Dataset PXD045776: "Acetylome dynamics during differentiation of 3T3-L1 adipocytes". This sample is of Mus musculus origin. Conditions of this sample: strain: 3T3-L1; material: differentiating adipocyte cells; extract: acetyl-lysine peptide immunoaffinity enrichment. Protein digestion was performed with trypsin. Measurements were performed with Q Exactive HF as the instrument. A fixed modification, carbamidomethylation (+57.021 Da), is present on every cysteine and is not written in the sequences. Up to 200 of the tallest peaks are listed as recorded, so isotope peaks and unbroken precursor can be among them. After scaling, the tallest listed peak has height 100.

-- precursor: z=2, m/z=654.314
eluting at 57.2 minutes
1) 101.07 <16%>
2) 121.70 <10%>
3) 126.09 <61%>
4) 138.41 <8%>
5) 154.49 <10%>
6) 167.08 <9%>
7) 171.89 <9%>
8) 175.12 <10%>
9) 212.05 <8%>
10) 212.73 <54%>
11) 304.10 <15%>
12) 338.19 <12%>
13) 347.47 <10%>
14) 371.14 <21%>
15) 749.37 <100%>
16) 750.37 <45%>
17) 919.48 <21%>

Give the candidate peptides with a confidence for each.
EMQK[+42.0106]PQWYR
Confidence in the match: very high

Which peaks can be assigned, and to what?
749.37 y5, 126.09 Imm-K(ac)-NH3, 750.37 y5 isotope, 919.48 y6, 371.14 b3-H2O, 101.07 Imm-Q, 338.19 y2, 175.12 y1

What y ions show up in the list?
y1, y2, y5 and y6.